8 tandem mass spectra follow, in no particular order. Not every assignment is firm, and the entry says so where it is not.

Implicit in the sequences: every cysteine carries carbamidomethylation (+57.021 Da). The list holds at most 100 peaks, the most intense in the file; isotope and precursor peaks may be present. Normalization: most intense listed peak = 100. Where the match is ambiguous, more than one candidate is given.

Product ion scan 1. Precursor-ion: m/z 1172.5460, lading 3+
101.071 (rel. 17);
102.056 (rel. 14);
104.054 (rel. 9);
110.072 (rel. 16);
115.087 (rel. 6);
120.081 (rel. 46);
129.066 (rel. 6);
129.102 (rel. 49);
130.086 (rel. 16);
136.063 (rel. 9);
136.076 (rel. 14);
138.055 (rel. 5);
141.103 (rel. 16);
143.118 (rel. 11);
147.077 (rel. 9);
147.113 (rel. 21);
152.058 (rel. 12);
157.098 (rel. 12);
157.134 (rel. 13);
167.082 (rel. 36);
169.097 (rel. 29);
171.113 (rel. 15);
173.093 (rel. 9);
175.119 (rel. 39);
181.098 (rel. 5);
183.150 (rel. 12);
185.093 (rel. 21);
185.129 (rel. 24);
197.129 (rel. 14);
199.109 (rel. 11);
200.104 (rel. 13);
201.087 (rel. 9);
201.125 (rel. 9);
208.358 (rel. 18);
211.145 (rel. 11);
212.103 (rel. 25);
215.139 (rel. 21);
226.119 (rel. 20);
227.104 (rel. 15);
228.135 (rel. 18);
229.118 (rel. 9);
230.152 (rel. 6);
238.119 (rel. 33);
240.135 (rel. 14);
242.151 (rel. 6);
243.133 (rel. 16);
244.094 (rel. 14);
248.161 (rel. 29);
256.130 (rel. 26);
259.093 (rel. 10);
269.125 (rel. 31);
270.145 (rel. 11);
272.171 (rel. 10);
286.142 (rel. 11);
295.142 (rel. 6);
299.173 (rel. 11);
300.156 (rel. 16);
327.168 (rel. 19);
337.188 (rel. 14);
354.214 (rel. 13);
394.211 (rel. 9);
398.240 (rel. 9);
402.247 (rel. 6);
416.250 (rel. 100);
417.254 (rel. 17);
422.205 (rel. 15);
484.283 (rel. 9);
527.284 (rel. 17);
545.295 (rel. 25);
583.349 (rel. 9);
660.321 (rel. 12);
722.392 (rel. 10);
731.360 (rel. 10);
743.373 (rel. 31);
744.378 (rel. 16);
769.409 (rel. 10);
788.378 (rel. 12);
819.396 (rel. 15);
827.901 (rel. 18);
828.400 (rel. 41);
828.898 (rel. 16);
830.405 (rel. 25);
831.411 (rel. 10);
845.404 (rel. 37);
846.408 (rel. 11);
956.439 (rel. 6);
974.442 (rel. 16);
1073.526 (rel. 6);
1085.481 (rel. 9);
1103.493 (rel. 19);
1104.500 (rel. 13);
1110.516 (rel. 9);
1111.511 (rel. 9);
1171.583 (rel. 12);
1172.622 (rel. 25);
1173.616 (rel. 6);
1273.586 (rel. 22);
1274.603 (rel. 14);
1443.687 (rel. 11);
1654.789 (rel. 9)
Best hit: ALLGEVEGLS(ph)LEDQPSAAPNGLGLEEGGADEPATK selected as M+1
Posterior probability: 0.45
Competing matches: ALLGEVEGLSLEDQPS(ph)AAPN(deam)GLGLEEGGADEPATK [0.25]; ALLGEVEGLSLEDQ(deam)PS(ph)AAPNGLGLEEGGADEPATK [0.15]; ALLGEVEGLSLEDQPS(ph)AAPNGLGLEEGGADEPATK selected as M+1 [0.05]
From protein: Coatomer subunit alpha (NCU10066, Q7S028)
Residues: 833-867
Peak assignments, taking the likeliest candidate: 416.25 y4 | 129.10 y1-H2O | 828.40 y17^2 M+1 | 845.40 y9 | 238.12 int PSA-H2O | 269.13 int PNG | 248.16 y2 | 256.13 int PSA | 545.30 y5 | 185.13 b2 | 1273.59 y13 | 147.11 y1 | 327.17 int PSAA | 1103.49 y11 | 827.90 y17^2 | 228.14 int GLG | 101.07 Q immonium | 527.28 y5-H2O | 417.25 y4 M+1 | 828.90 y17^2 M+2 | 974.44 y10 | 300.16 int LGE | 130.09 y1-NH3 | 819.40 y17-NH3^2 | 102.06 E immonium | 244.09 int EGG | 240.14 int AAP | 1104.50 y11 M+1 | 157.13 a2 | 788.38 y8 | 660.32 y6 | 270.15 int PAT | 286.14 int GEV | 1443.69 y15 | 846.41 y9 M+1 | 769.41 b8 | 731.36 y7 | 398.24 y4-H2O | 1085.48 y11-H2O | 1654.79 y17 | 583.35 b6 | 484.28 b5 | 956.44 y10-H2O | 230.15 y2-H2O

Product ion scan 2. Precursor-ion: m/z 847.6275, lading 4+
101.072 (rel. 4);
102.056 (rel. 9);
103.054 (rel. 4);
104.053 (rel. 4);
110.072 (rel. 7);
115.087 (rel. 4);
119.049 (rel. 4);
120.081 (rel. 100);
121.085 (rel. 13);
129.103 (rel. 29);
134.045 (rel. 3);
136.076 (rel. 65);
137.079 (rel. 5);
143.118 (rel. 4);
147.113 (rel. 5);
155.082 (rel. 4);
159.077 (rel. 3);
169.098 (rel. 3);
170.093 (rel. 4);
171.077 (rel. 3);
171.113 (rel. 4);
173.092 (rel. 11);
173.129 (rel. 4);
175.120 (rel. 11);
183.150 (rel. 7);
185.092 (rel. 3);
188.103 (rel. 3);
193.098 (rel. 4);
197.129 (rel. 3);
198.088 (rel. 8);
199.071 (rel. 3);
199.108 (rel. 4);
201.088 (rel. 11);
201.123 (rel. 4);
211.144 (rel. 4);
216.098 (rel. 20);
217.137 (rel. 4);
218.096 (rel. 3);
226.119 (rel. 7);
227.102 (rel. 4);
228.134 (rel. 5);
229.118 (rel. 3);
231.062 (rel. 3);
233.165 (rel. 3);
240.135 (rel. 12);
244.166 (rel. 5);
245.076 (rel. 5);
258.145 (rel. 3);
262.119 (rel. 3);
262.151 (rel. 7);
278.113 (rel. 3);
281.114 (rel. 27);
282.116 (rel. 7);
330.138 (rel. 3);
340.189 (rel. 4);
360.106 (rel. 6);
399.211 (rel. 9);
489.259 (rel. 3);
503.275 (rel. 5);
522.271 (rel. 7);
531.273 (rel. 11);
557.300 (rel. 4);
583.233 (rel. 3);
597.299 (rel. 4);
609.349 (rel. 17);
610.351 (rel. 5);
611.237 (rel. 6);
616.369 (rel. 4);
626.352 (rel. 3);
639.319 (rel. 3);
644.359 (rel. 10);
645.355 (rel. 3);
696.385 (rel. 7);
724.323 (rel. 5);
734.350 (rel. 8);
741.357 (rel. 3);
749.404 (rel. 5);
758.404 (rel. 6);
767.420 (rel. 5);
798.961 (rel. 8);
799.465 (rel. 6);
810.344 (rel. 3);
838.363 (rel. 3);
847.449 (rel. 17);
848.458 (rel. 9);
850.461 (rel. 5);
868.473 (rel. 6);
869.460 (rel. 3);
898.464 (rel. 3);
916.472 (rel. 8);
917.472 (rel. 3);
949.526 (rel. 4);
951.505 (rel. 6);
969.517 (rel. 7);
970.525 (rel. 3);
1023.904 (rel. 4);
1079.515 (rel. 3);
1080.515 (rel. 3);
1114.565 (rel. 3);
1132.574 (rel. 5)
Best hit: RGSMVINTGYNT(ph)NMIDDEYYTTASPIHSR selected as M+1
Posterior probability: 0.40
Competing matches: RGSMVINTGYNTNMIDDEY(ph)YTTASPIHSR selected as M+1 [0.25]; RGSMVINTGY(ph)NTNMIDDEYYTTASPIHSR selected as M+1 [0.15]; RGSMVINTGYNTNMIDDEYYT(ph)TASPIHSR selected as M+1 [0.05]
From protein: Uncharacterized protein (NCU01487, Q7RXU5)
Residues: 222-250
Peak assignments, taking the likeliest candidate: 136.08 Y immonium | 609.35 y5 | 175.12 y1 | 531.27 b5 | 644.36 b6 | 102.06 E immonium | 399.21 y3 | 916.47 b9 | 110.07 H immonium | 262.15 y2 | 696.39 y6 | 969.52 y9 | 360.11 int DDE | 868.47 y8 | 951.51 y9-H2O | 758.40 b7 | 137.08 Y immonium M+1 | 503.28 a5 | 1132.57 y10 | 610.35 y5 M+1 | 850.46 y8-H2O | 749.40 y7-H2O | 767.42 y7 | 104.05 M immonium | 597.30 b11^2 | 1114.57 y10-H2O | 626.35 b6-H2O | 970.53 y9 M+1 | 898.46 b9-H2O | 917.47 b9 M+1 | 639.32 y11-H2O^2 | 810.34 b14^2

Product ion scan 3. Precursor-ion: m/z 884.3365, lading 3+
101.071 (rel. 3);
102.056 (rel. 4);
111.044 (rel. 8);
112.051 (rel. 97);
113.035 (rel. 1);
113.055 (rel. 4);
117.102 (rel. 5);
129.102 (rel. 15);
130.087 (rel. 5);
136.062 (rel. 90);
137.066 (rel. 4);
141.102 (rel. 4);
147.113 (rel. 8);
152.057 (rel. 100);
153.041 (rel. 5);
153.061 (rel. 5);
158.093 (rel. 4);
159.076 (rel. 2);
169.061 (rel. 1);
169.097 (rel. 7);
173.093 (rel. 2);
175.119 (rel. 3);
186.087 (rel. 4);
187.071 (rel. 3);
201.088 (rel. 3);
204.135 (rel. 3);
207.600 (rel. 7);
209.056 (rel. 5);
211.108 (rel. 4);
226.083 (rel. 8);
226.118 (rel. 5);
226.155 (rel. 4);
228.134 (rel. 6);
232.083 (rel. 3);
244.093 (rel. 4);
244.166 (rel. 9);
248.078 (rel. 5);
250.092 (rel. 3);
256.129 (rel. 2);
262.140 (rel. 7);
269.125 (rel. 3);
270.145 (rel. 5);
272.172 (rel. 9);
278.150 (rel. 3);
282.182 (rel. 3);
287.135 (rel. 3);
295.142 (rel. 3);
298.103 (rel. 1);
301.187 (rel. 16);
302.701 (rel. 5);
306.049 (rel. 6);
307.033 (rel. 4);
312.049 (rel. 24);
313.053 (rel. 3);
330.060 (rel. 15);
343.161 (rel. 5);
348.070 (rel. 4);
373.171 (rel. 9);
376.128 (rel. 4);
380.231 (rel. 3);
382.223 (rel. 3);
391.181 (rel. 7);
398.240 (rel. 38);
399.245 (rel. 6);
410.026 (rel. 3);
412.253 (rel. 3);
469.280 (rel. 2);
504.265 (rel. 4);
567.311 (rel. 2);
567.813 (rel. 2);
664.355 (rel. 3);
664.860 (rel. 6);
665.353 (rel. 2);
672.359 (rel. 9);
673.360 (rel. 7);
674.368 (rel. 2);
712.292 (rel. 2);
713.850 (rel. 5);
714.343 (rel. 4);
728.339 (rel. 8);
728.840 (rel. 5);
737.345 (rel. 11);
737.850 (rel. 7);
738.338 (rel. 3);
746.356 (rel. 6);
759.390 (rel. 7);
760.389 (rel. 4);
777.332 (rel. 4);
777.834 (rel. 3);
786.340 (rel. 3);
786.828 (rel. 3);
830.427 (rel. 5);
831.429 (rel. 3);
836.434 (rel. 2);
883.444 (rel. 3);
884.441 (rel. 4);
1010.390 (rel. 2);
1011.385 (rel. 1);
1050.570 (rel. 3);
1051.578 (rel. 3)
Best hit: VQDAEAT(ph)ETVSDADDTDS(ph)GNAPPGK selected as M+1
Posterior probability: 0.20
Competing matches: VQDAEATETVSDADDT(ph)DS(ph)GNAPPGK selected as M+1 [0.20]; VQDAEATET(ph)VSDADDTDS(ph)GNAPPGK selected as M+1 [0.15]; VQDAEATETVS(ph)DADDTDS(ph)GNAPPGK selected as M+1 [0.10]
Peak assignments, taking the likeliest candidate: 398.24 y4 | 301.19 y3 | 129.10 y1-H2O | 147.11 y1 | 399.25 y4 M+1 | 228.13 b2 | 343.16 b3 | 130.09 y1-NH3 | 211.11 b2-NH3 | 102.06 E immonium | 101.07 Q immonium | 204.14 y2 | 380.23 y4-H2O | 469.28 y5

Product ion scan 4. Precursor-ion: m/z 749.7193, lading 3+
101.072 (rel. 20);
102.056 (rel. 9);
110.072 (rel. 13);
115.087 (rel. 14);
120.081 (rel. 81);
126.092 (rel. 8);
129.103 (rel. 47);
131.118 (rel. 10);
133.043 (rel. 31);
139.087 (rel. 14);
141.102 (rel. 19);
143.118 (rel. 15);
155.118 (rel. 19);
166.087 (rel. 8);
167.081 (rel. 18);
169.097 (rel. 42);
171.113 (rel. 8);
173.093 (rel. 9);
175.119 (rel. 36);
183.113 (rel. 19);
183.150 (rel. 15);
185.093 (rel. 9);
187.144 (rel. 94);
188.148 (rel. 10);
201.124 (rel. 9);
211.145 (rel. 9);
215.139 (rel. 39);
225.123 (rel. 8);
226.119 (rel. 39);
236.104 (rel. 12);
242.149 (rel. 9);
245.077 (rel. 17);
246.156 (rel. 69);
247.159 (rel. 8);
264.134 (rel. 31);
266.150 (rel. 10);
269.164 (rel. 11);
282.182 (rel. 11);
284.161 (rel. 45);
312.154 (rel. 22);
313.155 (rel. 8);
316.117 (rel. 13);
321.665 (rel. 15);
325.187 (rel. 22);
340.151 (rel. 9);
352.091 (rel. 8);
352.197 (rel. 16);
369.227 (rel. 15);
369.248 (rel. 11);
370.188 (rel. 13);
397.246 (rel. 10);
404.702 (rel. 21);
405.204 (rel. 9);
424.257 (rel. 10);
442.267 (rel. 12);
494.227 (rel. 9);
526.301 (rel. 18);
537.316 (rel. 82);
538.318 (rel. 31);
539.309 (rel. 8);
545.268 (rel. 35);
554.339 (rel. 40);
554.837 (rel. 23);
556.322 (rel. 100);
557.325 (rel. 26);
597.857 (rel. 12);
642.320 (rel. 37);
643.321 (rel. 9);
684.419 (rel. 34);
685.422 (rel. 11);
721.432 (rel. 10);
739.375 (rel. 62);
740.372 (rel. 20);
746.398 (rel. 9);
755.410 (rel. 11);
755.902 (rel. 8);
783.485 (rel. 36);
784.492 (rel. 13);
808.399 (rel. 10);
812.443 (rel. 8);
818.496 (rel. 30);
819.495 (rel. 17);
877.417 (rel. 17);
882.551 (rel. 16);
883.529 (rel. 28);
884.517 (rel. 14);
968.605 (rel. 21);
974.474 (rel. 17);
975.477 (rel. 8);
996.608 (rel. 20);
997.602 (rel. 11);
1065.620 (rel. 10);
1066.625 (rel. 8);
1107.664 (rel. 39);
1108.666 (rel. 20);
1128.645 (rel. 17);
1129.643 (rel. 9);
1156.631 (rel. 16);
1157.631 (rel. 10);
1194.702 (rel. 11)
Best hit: TLS(ph)LELDEASPQVVKPGLNR selected as M+1
Posterior probability: 0.95
Calculated mass: 2245.1355 Da
Backbone bonds with an ion: 9 of 19
From protein: Uncharacterized protein (NCU09824, V5INM4)
Residues: 137-156
Peak assignments: 556.32 y5 | 187.14 a2 | 284.16 b3-H3PO4 | 554.34 y10^2 | 1107.66 y10 | 215.14 b2 | 175.12 y1 | 783.49 y7 | 684.42 y6 | 557.33 y5 M+1 | 554.84 y10^2 M+1 | 325.19 int PQV | 1108.67 y10 M+1 | 101.07 Q immonium | 882.55 y8 | 784.49 y7 M+1 | 316.12 int DEA | 597.86 y11^2 | 755.41 y14^2 | 685.42 y6 M+1 | 1194.70 y11 | 397.25 b4-H3PO4 | 188.15 a2 M+1 | 424.26 int PQVV | 746.40 y14-H2O^2 | 102.06 E immonium

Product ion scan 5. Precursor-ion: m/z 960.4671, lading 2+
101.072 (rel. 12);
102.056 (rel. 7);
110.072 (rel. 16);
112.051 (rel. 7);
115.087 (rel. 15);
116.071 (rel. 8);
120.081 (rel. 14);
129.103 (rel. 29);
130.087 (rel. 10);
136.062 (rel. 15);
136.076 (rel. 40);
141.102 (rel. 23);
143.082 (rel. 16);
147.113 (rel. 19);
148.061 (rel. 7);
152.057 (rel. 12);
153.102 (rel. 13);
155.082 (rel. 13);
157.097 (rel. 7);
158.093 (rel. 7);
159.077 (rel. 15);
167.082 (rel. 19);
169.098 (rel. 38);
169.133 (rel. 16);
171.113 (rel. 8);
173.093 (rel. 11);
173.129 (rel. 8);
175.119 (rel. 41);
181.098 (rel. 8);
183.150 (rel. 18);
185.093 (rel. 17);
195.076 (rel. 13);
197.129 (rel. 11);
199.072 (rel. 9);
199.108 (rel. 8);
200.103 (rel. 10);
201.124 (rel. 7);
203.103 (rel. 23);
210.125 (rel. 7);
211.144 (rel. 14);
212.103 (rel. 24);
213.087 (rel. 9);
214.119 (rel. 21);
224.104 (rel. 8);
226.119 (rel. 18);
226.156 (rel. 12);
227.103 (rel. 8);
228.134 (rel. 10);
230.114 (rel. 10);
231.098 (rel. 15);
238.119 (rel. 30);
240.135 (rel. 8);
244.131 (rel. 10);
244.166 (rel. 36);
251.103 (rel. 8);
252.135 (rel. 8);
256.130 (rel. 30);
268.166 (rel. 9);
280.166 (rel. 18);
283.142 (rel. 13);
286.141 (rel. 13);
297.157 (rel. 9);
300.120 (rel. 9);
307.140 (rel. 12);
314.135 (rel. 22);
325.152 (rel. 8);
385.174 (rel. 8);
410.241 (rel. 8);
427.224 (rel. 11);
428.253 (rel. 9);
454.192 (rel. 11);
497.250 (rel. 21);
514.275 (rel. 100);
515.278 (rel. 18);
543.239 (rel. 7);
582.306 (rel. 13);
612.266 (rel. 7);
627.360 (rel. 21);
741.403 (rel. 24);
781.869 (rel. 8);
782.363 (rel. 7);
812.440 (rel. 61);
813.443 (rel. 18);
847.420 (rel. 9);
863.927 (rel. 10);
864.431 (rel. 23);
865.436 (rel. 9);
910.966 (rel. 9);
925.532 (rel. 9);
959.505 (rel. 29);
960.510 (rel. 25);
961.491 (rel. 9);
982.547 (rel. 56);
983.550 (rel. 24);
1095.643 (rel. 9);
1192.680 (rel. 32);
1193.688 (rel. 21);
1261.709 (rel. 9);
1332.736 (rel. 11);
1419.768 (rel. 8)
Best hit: ATTESAS(ph)PIGIANLPNQR
Posterior probability: 0.95
Calculated mass: 1918.9150 Da
Backbone bonds with an ion: 10 of 17
From protein: Cell division control protein 12 (NCU03795, Q1K7H5)
Residues: 4-21
Peak assignments: 514.28 y4 | 812.44 y7 | 982.55 y9 | 175.12 y1 | 1192.68 y11 | 256.13 b3-H2O | 741.40 y6 | 983.55 y9 M+1 | 627.36 y5 | 1193.69 y11 M+1 | 497.25 y4-NH3 | 813.44 y7 M+1 | 515.28 y4 M+1 | 155.08 b2-H2O | 101.07 Q immonium | 173.09 b2 | 1332.74 y13-H3PO4 | 1095.64 y10 | 925.53 y8 | 268.17 int PIG | 1261.71 y12-H3PO4 | 385.17 b4-H2O | 1419.77 y14-H3PO4 | 543.24 b6-H2O | 158.09 y1-NH3 | 102.06 E immonium

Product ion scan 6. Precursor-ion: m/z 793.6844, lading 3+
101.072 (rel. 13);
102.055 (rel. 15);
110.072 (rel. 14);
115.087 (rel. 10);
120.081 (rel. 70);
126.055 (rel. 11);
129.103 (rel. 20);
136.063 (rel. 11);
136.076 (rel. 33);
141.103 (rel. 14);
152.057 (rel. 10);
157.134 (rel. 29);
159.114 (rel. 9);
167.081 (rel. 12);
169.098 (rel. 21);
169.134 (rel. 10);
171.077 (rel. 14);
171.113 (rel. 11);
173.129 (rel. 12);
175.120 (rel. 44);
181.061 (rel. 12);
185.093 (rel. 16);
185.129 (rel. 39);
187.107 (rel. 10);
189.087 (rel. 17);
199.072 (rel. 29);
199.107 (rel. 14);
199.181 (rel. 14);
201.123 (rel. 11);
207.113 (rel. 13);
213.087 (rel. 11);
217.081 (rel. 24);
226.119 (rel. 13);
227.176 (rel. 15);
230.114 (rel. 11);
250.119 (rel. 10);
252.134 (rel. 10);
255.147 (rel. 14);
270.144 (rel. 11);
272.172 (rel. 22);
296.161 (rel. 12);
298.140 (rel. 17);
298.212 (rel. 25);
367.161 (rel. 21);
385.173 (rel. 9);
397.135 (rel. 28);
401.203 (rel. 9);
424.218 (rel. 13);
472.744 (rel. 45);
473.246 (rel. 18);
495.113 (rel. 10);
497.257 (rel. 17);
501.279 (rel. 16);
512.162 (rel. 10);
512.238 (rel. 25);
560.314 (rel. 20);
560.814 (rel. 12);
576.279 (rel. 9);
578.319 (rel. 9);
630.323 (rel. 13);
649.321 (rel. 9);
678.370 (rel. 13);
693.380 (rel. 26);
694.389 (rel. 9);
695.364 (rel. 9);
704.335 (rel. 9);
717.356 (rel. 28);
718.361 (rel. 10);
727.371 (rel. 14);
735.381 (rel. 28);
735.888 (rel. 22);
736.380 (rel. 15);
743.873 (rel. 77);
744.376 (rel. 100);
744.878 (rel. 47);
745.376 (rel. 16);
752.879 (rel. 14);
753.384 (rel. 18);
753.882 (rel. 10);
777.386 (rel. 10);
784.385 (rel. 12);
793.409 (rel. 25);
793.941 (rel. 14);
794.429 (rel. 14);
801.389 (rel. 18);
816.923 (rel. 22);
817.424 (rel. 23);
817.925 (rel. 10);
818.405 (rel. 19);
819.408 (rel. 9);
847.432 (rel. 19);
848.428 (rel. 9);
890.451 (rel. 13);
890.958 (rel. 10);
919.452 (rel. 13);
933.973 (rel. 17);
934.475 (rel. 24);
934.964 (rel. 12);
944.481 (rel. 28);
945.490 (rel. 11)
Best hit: unassigned

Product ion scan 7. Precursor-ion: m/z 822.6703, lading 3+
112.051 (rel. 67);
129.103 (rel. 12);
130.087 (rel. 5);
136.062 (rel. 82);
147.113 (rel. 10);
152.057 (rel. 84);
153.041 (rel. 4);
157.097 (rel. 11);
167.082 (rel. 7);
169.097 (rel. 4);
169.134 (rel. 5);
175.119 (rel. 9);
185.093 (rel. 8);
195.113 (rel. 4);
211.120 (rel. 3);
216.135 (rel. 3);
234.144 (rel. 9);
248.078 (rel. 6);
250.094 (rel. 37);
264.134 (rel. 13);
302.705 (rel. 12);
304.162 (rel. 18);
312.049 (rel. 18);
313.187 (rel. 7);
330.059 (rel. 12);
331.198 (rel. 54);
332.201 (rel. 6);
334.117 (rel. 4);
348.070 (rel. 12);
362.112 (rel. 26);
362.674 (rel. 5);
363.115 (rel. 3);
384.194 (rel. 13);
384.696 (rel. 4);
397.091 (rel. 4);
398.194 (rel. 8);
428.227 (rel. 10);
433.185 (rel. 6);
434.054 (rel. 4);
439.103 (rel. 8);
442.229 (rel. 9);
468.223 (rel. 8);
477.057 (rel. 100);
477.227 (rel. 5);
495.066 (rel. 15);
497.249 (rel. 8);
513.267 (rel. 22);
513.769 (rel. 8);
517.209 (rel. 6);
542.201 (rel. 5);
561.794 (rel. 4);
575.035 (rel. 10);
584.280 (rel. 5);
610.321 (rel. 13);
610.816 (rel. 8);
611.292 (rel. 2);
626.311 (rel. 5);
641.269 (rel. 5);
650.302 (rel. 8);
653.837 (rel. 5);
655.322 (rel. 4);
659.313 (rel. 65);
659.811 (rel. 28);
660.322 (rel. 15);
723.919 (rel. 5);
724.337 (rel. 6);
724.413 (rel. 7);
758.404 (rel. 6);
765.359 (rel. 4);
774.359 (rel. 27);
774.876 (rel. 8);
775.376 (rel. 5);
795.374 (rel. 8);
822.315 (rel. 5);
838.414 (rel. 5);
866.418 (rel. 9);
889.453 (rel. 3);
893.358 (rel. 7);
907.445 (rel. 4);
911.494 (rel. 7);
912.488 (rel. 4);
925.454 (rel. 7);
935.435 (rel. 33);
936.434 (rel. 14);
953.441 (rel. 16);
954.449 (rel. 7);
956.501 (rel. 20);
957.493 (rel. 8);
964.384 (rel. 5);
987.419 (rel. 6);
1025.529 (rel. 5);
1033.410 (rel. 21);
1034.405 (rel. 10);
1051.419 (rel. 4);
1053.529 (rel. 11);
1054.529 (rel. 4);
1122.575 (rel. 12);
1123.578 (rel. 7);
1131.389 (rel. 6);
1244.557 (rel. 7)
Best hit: ARAES(ph)SAS(ph)AASPPS(ph)PTVAQEPSK
Posterior probability: 0.55
Competing matches: ARAESS(ph)AS(ph)AASPPS(ph)PTVAQEPSK [0.40]
From protein: Vacuolar membrane protease (9G6.250, Q1K7M0)
Residues: 615-637
Peak assignments, taking the likeliest candidate: 659.31 y12^2 | 331.20 y3 | 659.81 y12^2 M+1 | 362.11 int PPS(ph) | 513.27 y10-H3PO4^2 | 956.50 y9 | 610.32 y12-H3PO4^2 | 129.10 y1-H2O | 1122.58 y11-H3PO4 | 157.10 y3-H2O^2 | 428.23 b4 | 147.11 y1 | 442.23 y4-H2O | 234.14 y2 | 650.30 y12-H2O^2 | 497.25 b5-H3PO4 | 513.77 y10-H3PO4^2 M+1 | 1123.58 y11-H3PO4 M+1 | 893.36 b9-H3PO4 | 313.19 y3-H2O | 758.40 y7 | 332.20 y3 M+1 | 1131.39 b11-H2O | 964.38 b10-H3PO4 | 584.28 b6-H3PO4 | 130.09 y1-NH3 | 626.31 int PTVAQE | 653.84 y13-H3PO4^2 | 1025.53 y10-H3PO4 | 655.32 b7-H3PO4 | 765.36 y15-NH3^2 | 561.79 y11-H3PO4^2 | 1051.42 b11-H3PO4 | 211.12 b2-NH3 | 216.14 y2-H2O | 363.12 int PPS(ph) M+1

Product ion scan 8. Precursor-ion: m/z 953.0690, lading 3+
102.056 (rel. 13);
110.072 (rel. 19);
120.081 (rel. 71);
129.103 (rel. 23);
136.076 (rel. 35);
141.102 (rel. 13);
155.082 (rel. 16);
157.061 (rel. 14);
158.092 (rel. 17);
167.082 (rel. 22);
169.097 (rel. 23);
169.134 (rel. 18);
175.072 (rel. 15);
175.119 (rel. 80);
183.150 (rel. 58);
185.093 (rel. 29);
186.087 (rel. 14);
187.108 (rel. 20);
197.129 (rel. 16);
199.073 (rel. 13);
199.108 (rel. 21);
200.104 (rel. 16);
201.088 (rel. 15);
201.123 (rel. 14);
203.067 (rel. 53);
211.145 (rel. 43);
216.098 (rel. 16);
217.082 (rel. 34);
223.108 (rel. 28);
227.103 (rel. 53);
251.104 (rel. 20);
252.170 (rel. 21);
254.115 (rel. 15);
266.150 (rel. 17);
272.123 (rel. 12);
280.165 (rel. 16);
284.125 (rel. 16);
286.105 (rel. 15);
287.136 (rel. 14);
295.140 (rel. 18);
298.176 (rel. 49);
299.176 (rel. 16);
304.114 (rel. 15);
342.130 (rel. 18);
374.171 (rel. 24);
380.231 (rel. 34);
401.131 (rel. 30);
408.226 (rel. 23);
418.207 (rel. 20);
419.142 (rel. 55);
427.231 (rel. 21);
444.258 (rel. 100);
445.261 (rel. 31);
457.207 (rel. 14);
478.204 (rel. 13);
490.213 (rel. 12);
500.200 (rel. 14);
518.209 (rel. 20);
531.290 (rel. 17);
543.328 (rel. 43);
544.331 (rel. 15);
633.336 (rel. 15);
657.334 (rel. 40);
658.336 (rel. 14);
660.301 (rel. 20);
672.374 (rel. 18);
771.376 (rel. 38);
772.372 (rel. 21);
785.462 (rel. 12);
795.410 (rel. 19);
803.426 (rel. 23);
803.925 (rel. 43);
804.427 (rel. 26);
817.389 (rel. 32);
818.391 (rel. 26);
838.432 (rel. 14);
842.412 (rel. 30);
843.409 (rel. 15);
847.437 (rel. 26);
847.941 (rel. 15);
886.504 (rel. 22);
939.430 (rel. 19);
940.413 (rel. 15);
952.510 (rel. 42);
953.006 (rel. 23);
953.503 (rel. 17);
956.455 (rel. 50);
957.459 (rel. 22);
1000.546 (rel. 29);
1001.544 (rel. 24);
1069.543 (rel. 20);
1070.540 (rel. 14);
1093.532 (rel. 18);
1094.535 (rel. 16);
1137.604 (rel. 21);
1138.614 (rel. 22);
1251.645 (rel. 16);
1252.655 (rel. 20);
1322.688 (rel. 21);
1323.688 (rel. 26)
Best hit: SDTDVSYFDPEFTNALNANGS(ph)LNER selected as M+1
Posterior probability: 0.75
Peak assignments: 175.12 y1 | 120.08 F immonium | 419.14 b4 | 203.07 b2 | 956.46 y9-H3PO4 | 657.33 y6-H3PO4 | 771.38 y7-H3PO4 | 136.08 Y immonium | 401.13 b4-H2O | 842.41 y8-H3PO4 | 374.17 int PEF | 957.46 y9-H3PO4 M+1 | 1069.54 y10-H3PO4 | 660.30 int PEFTNA | 418.21 y3 | 518.21 b5 | 342.13 int DPE | 266.15 y4^2 | 531.29 y4 | 158.09 y1-NH3 | 843.41 y8-H3PO4 M+1 | 304.11 b3 | 175.07 a2 | 286.11 b3-H2O | 500.20 b5-H2O | 287.14 y2-NH3 | 658.34 y6-H3PO4 M+1 | 1070.54 y10-H3PO4 M+1 | 102.06 E immonium | 490.21 a5

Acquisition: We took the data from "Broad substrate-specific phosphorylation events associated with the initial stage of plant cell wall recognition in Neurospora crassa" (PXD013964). Taxon: Neurospora crassa. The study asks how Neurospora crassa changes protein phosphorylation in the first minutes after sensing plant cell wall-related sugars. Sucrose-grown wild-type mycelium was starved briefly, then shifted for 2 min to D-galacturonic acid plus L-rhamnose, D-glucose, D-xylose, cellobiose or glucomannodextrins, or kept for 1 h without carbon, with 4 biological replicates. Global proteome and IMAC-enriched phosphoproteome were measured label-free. Proteolysis was carried out with trypsin. Acquisition was done on Q Exactive.